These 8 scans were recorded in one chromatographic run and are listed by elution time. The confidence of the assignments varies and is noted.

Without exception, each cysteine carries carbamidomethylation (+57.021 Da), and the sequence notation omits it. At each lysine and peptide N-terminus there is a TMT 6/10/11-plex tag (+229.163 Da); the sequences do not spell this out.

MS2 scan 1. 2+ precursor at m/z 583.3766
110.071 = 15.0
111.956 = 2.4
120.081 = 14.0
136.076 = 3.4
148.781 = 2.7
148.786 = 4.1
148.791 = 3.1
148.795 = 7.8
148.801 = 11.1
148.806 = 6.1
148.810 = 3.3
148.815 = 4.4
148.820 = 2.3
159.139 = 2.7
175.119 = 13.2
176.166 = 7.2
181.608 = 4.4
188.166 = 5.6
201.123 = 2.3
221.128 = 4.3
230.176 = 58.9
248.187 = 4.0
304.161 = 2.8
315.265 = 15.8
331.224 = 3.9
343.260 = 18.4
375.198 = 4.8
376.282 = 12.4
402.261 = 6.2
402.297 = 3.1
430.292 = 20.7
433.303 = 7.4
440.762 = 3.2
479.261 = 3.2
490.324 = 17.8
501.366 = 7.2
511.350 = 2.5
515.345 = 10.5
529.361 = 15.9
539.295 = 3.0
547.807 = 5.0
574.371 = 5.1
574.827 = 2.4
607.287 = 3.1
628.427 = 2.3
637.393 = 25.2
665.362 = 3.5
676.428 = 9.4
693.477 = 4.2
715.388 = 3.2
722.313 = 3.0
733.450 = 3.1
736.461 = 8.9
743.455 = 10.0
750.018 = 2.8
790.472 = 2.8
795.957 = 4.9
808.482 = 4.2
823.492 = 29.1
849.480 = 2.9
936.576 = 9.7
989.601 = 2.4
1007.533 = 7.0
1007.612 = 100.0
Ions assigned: 376.282 is y1 +K, 433.303 is y2 +G, 490.324 is y3 +G, 637.393 is y4 +F, 736.461 is y5 +V, 823.492 is y6 +S, 343.260 is b1 +L, 430.292 is b2 +S, 529.361 is b3 +V, 676.428 is b4 +F, 733.450 is b5 +G, 790.472 is b6 +G, 511.350 is b3-H2O, 315.265 is a1, 402.297 is a2, 501.366 is a3, 574.371 is parent-H2O^2, 120.081 is immonium F
Proposed sequence: LSVFGGK
Chance of being right: 99%

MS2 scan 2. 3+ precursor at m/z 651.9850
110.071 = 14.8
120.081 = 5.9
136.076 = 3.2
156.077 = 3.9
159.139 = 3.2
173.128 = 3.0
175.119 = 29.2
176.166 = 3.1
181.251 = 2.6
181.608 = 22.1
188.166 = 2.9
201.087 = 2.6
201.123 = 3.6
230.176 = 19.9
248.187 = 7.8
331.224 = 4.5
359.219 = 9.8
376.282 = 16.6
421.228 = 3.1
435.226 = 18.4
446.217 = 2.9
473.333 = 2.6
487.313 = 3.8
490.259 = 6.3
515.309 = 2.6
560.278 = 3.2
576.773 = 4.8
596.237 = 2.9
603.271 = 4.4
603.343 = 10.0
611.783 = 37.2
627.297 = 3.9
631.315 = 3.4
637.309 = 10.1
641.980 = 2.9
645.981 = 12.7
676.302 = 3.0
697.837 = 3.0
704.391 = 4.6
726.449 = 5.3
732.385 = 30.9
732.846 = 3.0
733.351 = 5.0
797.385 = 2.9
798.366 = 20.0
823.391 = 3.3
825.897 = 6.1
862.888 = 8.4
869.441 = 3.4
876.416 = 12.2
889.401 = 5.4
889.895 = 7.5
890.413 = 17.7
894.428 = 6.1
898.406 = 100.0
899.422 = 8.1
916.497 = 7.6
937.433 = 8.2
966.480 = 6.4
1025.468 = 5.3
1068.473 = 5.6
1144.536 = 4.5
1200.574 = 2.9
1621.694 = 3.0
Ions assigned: -
Proposed sequence: no confident match

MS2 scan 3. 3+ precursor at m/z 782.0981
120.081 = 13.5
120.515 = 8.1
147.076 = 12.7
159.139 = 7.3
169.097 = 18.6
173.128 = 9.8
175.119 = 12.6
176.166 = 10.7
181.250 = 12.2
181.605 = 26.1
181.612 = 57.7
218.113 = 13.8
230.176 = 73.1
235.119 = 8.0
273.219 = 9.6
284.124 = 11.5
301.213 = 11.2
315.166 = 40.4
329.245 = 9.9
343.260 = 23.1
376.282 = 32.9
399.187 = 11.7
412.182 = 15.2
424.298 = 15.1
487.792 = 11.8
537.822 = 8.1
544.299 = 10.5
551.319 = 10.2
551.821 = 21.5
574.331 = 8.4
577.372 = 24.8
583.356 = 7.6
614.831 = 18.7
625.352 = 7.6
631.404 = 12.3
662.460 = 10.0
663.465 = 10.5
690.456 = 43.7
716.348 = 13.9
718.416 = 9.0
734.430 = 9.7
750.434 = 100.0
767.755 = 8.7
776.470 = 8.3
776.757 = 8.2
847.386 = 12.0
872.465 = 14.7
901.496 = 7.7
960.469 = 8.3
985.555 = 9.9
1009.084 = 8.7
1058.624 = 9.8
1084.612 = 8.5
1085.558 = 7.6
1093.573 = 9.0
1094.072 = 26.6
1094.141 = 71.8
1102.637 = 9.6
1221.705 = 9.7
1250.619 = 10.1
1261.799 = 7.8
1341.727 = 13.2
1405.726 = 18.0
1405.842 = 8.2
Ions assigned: 376.282 is y1 +K, 424.298 is y3^2 +NK, 872.465 is y11^2, 301.213 is b1 +A, 544.299 is b3 +QD, 716.348 is b5 +GD, 847.386 is b6 +M, 960.469 is b7 +I, 273.219 is a1, 120.081 is immonium F
Proposed sequence: AQDGDMIFFGADNKK
Chance of being right: 80%
Alternatives: something unlisted (20%)

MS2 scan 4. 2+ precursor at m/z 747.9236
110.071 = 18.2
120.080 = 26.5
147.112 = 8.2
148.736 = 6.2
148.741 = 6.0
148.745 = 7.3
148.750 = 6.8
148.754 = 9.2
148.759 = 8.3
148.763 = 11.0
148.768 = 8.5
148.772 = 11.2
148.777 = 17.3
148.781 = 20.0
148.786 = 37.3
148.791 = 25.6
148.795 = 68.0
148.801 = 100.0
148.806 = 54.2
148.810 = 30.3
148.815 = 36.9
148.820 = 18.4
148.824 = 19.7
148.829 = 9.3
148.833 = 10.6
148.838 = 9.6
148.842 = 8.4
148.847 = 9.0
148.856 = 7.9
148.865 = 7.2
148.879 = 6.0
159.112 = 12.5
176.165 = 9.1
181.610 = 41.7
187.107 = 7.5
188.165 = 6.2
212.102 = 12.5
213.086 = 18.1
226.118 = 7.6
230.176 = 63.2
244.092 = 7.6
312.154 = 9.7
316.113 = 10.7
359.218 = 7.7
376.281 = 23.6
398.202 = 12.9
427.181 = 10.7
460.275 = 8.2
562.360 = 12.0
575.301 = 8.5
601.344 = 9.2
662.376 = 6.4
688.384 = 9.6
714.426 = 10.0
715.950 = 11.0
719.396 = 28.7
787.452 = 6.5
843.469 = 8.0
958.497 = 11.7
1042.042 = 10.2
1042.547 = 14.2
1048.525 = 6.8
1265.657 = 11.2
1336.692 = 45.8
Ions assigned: -
Proposed sequence: no confident match

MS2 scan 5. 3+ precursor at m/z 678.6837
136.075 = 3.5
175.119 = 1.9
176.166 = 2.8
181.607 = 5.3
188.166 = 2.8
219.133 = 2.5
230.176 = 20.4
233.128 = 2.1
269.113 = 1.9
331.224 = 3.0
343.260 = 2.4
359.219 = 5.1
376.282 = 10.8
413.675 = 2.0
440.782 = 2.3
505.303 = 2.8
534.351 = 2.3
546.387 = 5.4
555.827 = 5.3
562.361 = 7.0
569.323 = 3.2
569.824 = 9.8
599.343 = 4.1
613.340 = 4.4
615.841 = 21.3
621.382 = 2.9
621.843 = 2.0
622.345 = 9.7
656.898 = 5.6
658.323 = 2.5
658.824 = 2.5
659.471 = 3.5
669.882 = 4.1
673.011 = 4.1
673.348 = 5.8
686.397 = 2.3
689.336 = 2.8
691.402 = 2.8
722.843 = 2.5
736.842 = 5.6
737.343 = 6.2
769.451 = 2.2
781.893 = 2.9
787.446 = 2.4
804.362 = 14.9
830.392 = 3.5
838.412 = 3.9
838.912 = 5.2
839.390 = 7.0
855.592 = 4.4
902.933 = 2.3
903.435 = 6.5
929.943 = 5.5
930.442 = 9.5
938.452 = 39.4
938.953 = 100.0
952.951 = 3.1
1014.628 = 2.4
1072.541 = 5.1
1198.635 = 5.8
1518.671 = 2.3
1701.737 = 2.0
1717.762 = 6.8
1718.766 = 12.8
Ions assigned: -
Proposed sequence: unknown

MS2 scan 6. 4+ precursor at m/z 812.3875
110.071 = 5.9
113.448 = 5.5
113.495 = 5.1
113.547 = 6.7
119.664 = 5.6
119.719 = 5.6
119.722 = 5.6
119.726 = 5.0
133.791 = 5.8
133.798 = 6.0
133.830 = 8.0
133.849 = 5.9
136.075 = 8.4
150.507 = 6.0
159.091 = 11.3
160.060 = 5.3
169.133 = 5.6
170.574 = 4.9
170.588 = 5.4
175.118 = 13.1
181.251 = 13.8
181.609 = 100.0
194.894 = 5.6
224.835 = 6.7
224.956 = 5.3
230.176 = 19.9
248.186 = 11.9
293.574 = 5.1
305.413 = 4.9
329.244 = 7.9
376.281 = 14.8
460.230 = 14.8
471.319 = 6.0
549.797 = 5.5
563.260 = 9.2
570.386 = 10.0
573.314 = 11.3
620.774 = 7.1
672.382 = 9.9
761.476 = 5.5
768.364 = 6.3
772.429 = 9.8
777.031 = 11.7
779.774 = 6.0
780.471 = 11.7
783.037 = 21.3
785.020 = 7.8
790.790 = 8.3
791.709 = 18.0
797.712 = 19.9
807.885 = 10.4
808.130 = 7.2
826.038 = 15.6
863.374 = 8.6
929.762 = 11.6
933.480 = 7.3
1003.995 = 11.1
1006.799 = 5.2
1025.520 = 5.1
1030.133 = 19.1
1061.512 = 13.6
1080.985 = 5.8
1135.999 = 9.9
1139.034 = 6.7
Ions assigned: 175.118 is y1 +R, 772.429 is y7, 563.260 is y10^2 +E[Cation:Na]SD, 620.774 is y11^2 +D, 863.374 is y15^2, 929.762 is y24^3, 460.230 is b2 +DD, 573.314 is b3 +I, 672.382 is b4 +V, 1003.995 is b15^2, 1061.512 is b16^2 +D, 1135.999 is y20-NH3^2, 807.885 is parent-H2O^4, 808.130 is parent-NH3^4, 136.075 is immonium Y, 159.091 is immonium W
Proposed sequence: DDIVWTYSGVRPLCDDESDSPQAITR, carrying a sodium ion in place of a proton (+21.982 Da) at an undetermined site
Chance of being right: 40%
Alternatives: something unlisted (60%)

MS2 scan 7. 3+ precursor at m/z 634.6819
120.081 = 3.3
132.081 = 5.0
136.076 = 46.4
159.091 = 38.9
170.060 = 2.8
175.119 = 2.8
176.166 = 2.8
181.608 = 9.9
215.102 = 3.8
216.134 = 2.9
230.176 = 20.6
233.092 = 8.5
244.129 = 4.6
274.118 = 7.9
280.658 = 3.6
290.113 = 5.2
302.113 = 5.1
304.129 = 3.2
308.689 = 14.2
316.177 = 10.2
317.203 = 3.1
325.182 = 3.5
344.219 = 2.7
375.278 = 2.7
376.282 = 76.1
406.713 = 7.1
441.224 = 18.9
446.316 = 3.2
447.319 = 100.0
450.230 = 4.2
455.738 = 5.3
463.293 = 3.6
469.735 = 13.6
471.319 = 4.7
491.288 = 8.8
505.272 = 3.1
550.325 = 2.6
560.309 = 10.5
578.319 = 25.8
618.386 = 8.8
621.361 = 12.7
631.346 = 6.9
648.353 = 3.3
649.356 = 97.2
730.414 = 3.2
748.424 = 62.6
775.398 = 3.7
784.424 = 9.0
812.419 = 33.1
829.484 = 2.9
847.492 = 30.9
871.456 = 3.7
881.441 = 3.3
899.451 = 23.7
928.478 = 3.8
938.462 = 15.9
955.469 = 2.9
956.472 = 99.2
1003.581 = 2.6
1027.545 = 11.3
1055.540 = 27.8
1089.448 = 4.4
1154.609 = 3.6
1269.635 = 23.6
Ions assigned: 376.282 is y1 +K, 447.319 is y2 +A, 317.203 is y3^2 +W, 748.424 is y4 +D, 847.492 is y5 +V, 1003.581 is y7 +GV, 344.219 is b2 +GG, 491.288 is b3 +F, 578.319 is b4 +S, 649.356 is b5 +A, 812.419 is b6 +Y, 899.451 is b7 +S, 956.472 is b8 +G, 1055.540 is b9 +V, 1154.609 is b10 +V, 1269.635 is b11 +D, 308.689 is y3-NH3^2, 730.414 is y4-H2O, 829.484 is y5-H2O, 560.309 is b4-H2O, 631.346 is b5-H2O, 881.441 is b7-H2O, 938.462 is b8-H2O, 463.293 is a3, 550.325 is a4, 621.361 is a5, 784.424 is a6, 871.456 is a7, 928.478 is a8, 1027.545 is a9, 215.102 is internal VD, 244.129 is internal SGV, 274.118 is internal DW-CO, 302.113 is internal DW, 120.081 is immonium F, 136.076 is immonium Y, 159.091 is immonium W
Proposed sequence: GGFSAYSGVVDWAK
Chance of being right: 99%

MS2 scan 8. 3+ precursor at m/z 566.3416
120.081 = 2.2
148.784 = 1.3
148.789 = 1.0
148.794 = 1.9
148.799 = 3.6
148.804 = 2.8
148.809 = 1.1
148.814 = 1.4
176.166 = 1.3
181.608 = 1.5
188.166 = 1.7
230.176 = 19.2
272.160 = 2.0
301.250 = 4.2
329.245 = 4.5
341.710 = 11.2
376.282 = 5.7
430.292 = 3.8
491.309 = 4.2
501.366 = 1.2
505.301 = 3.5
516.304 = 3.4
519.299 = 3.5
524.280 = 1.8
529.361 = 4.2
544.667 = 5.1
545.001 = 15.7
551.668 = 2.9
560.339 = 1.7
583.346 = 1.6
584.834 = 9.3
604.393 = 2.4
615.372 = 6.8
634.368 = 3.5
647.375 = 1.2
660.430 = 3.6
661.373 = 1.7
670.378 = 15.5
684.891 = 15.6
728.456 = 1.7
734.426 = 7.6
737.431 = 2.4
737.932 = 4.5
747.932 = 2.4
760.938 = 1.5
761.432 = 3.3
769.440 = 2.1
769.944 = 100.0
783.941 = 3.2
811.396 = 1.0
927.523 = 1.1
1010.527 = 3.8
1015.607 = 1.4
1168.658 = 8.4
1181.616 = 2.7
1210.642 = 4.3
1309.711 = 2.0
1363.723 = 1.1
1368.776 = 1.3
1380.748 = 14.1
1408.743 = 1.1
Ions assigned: 376.282 is y1 +K, 660.430 is y4 +GVQ, 1168.658 is y8, 584.834 is y8^2, 634.368 is y9^2 +V, 1368.776 is y10 +T, 684.891 is y10^2, 329.245 is b1 +V, 430.292 is b2 +T, 529.361 is b3 +V, 301.250 is a1, 501.366 is a3, 560.339 is parent-H2O^3, 120.081 is immonium F
Proposed sequence: VTVPLFEGVQK + a sodium ion in place of a proton (+21.982 Da) (site open)
Chance of being right: 90%

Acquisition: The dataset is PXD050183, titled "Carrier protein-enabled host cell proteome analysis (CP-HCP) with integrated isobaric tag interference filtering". Organism(s): Escherichia coli. The study tests how a high-abundance recombinant protein (BSA) interferes with quantification of E. coli host cell proteins in TMT-multiplexed carrier-proteome experiments. It compares MS2 and MS3 (SPS with real-time search) acquisition methods and introduces an interference detection channel to flag co-isolation and co-fragmentation. Sample conditions: strain: DH5-alpha; material: cell lysate digest; medium: LB broth. The sample was digested using trypsin. The mass spectrometer used was Orbitrap Fusion, with HCD as the fragmentation method.